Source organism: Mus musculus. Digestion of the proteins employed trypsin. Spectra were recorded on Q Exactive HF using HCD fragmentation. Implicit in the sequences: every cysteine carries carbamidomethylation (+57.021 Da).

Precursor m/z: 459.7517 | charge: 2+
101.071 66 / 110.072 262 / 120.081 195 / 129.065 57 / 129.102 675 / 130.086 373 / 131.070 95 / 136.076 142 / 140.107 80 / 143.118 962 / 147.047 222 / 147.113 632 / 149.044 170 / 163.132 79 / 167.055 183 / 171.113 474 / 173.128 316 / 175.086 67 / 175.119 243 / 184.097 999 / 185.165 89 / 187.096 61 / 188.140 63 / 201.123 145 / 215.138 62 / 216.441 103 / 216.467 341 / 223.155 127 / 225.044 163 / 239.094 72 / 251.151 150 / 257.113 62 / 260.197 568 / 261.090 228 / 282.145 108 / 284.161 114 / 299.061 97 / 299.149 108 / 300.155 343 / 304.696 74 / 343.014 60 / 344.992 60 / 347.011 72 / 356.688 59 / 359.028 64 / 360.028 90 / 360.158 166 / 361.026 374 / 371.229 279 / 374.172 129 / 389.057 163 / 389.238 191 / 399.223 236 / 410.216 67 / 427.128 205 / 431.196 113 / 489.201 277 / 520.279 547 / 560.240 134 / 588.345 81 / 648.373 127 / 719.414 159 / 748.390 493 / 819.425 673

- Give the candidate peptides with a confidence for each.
  VAK(+100.02)MELK (0.99)

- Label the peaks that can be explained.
  y1-18 (129.10); y1-17 (130.09); a2 (143.12); y1 (147.11); b2 (171.11); y2 (260.20); a3 (371.23); internal MEL (374.17); y3 (389.24); b3 (399.22); y6^2 (410.22); internal AK(+100.02)M (431.20); internal K(+100.02)ME (489.20); y4 (520.28); internal AK(+100.02)ME (560.24); y5 (748.39); y6 (819.43)